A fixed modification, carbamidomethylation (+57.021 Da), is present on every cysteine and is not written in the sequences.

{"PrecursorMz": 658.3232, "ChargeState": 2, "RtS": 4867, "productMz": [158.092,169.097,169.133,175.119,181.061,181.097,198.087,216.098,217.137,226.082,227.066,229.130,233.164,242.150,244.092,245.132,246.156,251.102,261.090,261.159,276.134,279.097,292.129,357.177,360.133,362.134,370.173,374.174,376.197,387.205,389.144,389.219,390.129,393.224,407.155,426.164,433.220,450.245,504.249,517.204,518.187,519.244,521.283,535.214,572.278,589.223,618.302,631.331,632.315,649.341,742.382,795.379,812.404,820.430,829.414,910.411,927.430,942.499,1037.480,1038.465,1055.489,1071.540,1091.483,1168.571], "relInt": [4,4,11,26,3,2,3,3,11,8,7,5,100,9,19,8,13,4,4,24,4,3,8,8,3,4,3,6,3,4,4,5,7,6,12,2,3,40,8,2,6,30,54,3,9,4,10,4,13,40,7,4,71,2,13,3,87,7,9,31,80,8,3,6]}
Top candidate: FLQDYQAGFAR
Assignment confidence: secure, 99%
Other possibilities: none
Modifications: none
Molecular formula: C61H86N16O17
Matched intensity: 81%
Bonds covered: 10 of 10
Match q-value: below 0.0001
Source protein: SapC protein, putative (SPO2717, Q5LPX9)
Stretches of unproven order: none
Fragment matches: 175.119 [y1]; 246.156 [y2]; 393.224 [y3]; 450.245 [y4]; 521.283 [y5]; 649.341 [y6]; 812.404 [y7]; 927.430 [y8]; 1055.489 [y9]; 1168.571 [y10]; 261.159 [b2]; 389.219 [b3]; 504.249 [b4]; 158.092 [y1-NH3]; 229.130 [y2-NH3]; 376.197 [y3-NH3]; 433.220 [y4-NH3]; 632.315 [y6-NH3]; 910.411 [y8-NH3]; 1037.480 [y9-H2O]; 1038.465 [y9-NH3]; 519.244 [y9-H2O^2]; 233.164 [a2]; 216.098 [internal QD-CO]; 242.150 [internal LQ]; 244.092 [internal QD]; 251.102 [internal DY-CO]; 276.134 [internal AGF]; 279.097 [internal DY]; 292.129 [internal YQ]; 357.177 [internal LQD]; 407.155 [internal QDY]; 535.214 [internal QDYQ]

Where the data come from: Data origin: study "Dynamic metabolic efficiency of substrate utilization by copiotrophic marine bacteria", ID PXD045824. Species in the dataset: Alteromonas macleodii and Ruegeria pomeroyi DSS-3. Recorded for this sample: strain: DSS-3; material: cells; medium: acetate. The sample was digested using trypsin. Tandem mass spectra were obtained on Orbitrap Fusion.